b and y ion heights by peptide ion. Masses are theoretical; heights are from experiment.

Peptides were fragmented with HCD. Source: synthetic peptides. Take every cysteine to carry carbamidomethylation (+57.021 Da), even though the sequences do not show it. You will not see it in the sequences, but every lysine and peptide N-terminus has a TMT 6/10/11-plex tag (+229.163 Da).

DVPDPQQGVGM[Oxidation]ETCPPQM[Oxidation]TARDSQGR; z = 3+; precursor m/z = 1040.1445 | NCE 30
345.197/11.1 [b1]; 444.266/18.5 [b2]; 447.231/18.5 [y4]; 656.345/100.0 [b4]; 680.325/7.4 [y12(2+)]
810.865/3.7 [y14(2+)]; 1232.044/66.7 [y22(2+)]; 1336.601/3.7 [b22(2+)]; 1338.084/7.4 [y24(2+)]

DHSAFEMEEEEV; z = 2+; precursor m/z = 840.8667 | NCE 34
118.086/8.0 [y1]; 247.129/1.0 [y2]; 345.197/23.0 [b1]; 458.722/100.0 [b6(2+)]; 482.256/19.0 [b2]
524.242/19.0 [b7(2+)]; 569.288/21.0 [b3]; 588.763/15.0 [b8(2+)]; 640.325/38.0 [b4]; 653.285/6.0 [b9(2+)]
717.806/2.0 [b10(2+)]; 787.394/22.0 [b5]; 916.436/34.0 [b6]; 1047.477/8.0 [b7]; 1176.519/6.0 [b8]
1305.562/3.0 [b9]

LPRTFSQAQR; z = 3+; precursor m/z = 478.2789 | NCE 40
175.119/100.0 [y1]; 298.708/18.0 [b3(2+)]; 303.178/10.0 [y2]; 343.254/83.0 [b1]; 349.232/5.0 [b4(2+)]
374.215/22.0 [y3]; 422.766/5.0 [b5(2+)]; 440.307/3.0 [b2]; 466.282/27.0 [b6(2+)]; 502.273/24.0 [y4]
530.311/36.0 [b7(2+)]; 545.791/25.0 [y9(2+)]; 565.830/10.0 [b8(2+)]; 589.305/65.0 [y5]; 629.859/11.0 [b9(2+)]
736.374/26.0 [y6]; 837.421/29.0 [y7]; 931.556/3.0 [b6]; 1059.615/4.0 [b7]

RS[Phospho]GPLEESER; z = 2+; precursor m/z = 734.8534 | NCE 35
175.119/100.0 [y1]; 304.162/11.0 [y2]; 386.271/64.0 [b1]; 391.194/41.0 [y3]; 520.236/39.0 [y4]
539.760/8.0 [b7(2+)]; 647.798/11.0 [b9(2+)]; 649.279/7.0 [y5]; 859.416/16.0 [y7]; 916.437/75.0 [y8]
949.471/6.0 [b6]; 1078.513/6.0 [b7]; 1083.435/9.0 [y9]

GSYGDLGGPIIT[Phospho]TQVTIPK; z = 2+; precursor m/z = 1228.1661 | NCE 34
287.192/1.0 [b1]; 374.224/5.0 [b2]; 376.276/8.0 [y1]; 473.328/100.0 [y2]; 537.287/4.0 [b3]
586.413/11.0 [y3]; 594.308/2.0 [b4]; 687.460/11.0 [y4]; 709.335/28.0 [b5]; 786.529/4.0 [y5]
822.419/9.0 [b6]; 879.441/9.0 [b7]; 914.587/3.0 [y6]; 936.462/11.0 [b8]; 1015.635/5.0 [y7]
1146.599/14.0 [b10]; 1196.649/4.0 [y8]; 1259.683/11.0 [b11]

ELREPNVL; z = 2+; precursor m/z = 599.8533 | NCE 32
132.102/8.0 [y1]; 231.170/18.0 [y2]; 359.213/35.0 [b1]; 379.224/60.0 [b4(2+)]; 427.750/6.0 [b5(2+)]
442.266/20.0 [y4]; 472.297/12.0 [b2]; 484.772/98.0 [b6(2+)]; 534.306/100.0 [b7(2+)]; 628.398/8.0 [b3]
727.410/8.0 [y6]; 757.441/17.0 [b4]; 840.494/38.0 [y7]; 968.536/11.0 [b6]

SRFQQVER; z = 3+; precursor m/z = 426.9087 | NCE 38
175.119/100.0 [y1]; 202.119/3.0 [y3(2+)]; 237.155/24.0 [b2(2+)]; 304.162/33.0 [y2]; 310.690/7.0 [b3(2+)]
317.202/13.0 [b1]; 374.719/21.0 [b4(2+)]; 403.230/49.0 [y3]; 438.748/54.0 [b5(2+)]; 488.282/17.0 [b6(2+)]
531.289/40.0 [y4]; 552.804/36.0 [b7(2+)]; 620.372/20.0 [b3]; 659.347/18.0 [y5]; 748.430/5.0 [b4]
806.416/20.0 [y6]; 876.489/6.0 [b5]

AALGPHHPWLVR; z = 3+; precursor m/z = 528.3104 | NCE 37
175.119/17.0 [y1]; 274.187/2.0 [y2]; 301.207/5.0 [b1]; 335.705/7.0 [y5(2+)]; 372.244/14.0 [b2]
387.271/6.0 [y3]; 388.734/13.0 [b6(2+)]; 404.235/4.0 [y6(2+)]; 457.264/6.0 [b7(2+)]; 485.328/15.0 [b3]
505.790/2.0 [b8(2+)]; 521.291/1.0 [y8(2+)]; 542.350/61.0 [b4]; 549.801/1.0 [y9(2+)]; 573.351/12.0 [y4]
598.830/2.0 [b9(2+)]; 639.403/7.0 [b5]; 641.862/2.0 [y11(2+)]; 655.372/2.0 [b10(2+)]; 670.404/100.0 [y5]
704.906/1.0 [b11(2+)]; 776.462/37.0 [b6]; 807.462/14.0 [y6]; 913.521/2.0 [b7]; 944.521/4.0 [y7]
1098.596/1.0 [y9]

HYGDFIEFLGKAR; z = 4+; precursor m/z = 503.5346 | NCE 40
175.119/20.0 [y1]; 184.118/10.0 [b1(2+)]; 246.156/3.0 [y2]; 265.650/9.0 [b2(2+)]; 294.161/23.0 [b3(2+)]
302.211/1.0 [y3(2+)]; 330.721/17.0 [y4(2+)]; 351.674/80.0 [b4(2+)]; 367.229/100.0 [b1]; 387.263/18.0 [y5(2+)]
425.208/6.0 [b5(2+)]; 460.798/49.0 [y6(2+)]; 525.319/82.0 [y7(2+)]; 530.292/11.0 [b2]; 581.861/32.0 [y8(2+)]
587.314/10.0 [b3]; 603.414/1.0 [y3]; 655.395/12.0 [y9(2+)]; 660.435/9.0 [y4]; 702.341/93.0 [b4]
712.909/4.0 [y10(2+)]; 741.419/7.0 [y11(2+)]; 773.519/7.0 [y5]; 849.409/21.0 [b5]; 920.588/6.0 [y6]
962.493/2.0 [b6]; 1049.630/7.0 [y7]; 1091.536/1.0 [b7]; 1162.715/2.0 [y8]

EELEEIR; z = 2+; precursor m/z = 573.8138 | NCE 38
175.119/55.0 [y1]; 288.203/100.0 [y2]; 359.213/14.0 [b1]; 417.246/13.0 [y3]; 488.255/27.0 [b2]
546.288/2.0 [y4]; 601.339/23.0 [b3]; 659.372/9.0 [y5]; 730.382/43.0 [b4]; 788.415/8.0 [y6]
859.425/47.0 [b5]

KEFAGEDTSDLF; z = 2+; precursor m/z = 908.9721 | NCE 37
166.086/3.0 [y1]; 279.170/2.0 [y2]; 560.824/10.0 [b6(2+)]; 587.428/4.0 [b1]; 618.337/54.0 [b7(2+)]
668.861/10.0 [b8(2+)]; 712.377/7.0 [b9(2+)]; 716.471/6.0 [b2]; 769.891/100.0 [b10(2+)]; 826.433/5.0 [b11(2+)]
863.539/4.0 [b3]; 934.576/4.0 [b4]; 991.598/3.0 [b5]; 1120.640/3.0 [b6]; 1235.667/8.0 [b7]
1336.715/1.0 [b8]; 1538.774/7.0 [b10]

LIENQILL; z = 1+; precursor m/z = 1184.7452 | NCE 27
343.254/13.0 [b1]; 456.338/23.0 [b2]; 585.381/27.0 [b3]; 699.424/19.0 [b4]; 827.482/64.0 [b5]
842.498/2.0 [y7]; 940.567/100.0 [b6]; 1053.651/80.0 [b7]

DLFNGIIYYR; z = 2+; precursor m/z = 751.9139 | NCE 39
175.119/78.0 [y1]; 338.182/13.0 [y2]; 345.197/100.0 [b1]; 458.281/34.0 [b2]; 501.246/13.0 [y3]
605.350/24.0 [b3]; 614.330/9.0 [y4]; 719.393/17.0 [b4]; 776.414/72.0 [b5]; 784.435/14.0 [y6]
889.498/53.0 [b6]; 898.478/12.0 [y7]; 1002.582/19.0 [b7]; 1045.547/12.0 [y8]; 1158.631/22.0 [y9]
1165.646/5.0 [b8]; 1328.709/4.0 [b9]

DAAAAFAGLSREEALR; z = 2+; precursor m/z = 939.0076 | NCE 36
175.119/55.9 [y1]; 345.197/38.2 [b1]; 359.240/26.5 [y3]; 416.234/26.5 [b2]; 487.271/35.3 [b3]
488.283/17.7 [y4]; 558.308/32.3 [b4]; 617.325/8.8 [y5]; 629.346/32.3 [b5]; 660.357/2.9 [y12(2+)]
695.875/5.9 [y13(2+)]; 731.394/5.9 [y14(2+)]; 759.891/8.8 [b13(2+)]; 766.913/100.0 [y15(2+)]; 776.414/17.7 [b6]
795.410/8.8 [b14(2+)]; 847.451/11.8 [b7]; 851.952/14.7 [b15(2+)]; 860.458/8.8 [y7]; 904.473/11.8 [b8]
1017.557/8.8 [b9]; 1702.896/2.9 [b15]